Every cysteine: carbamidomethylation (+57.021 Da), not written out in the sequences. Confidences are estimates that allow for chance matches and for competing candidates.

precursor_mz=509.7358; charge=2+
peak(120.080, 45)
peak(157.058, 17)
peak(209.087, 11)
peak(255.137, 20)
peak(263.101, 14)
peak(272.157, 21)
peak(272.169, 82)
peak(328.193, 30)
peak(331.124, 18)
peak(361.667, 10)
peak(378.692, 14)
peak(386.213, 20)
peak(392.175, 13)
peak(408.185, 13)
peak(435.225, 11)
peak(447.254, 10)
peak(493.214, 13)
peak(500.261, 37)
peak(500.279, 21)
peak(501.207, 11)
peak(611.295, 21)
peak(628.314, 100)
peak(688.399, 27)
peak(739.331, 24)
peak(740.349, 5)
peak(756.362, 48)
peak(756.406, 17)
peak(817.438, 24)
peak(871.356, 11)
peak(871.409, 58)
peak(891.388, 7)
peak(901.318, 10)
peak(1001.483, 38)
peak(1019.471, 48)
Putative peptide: FDQQNNPR
Probability: 99%
Modifications: none
Chemical formula: C42H63N15O15
Error: -5.6 ppm
Share of listed intensity explained: 52%
Neutral mass: 1017.457 Da
Residues whose order the peaks leave open: P7-R8
Peak identities:
272.169 y2
386.213 y3
500.261 y4
628.314 y5
756.362 y6
378.692 y6++
871.409 y7
263.101 b2
611.295 y5-NH3
501.207 b4-H2O
120.080 immonium F

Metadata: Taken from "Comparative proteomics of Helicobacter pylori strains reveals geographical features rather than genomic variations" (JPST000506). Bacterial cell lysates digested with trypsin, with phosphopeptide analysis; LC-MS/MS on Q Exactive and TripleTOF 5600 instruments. Experimental condition: organism: Helicobacter pylori. The digestion used trypsin.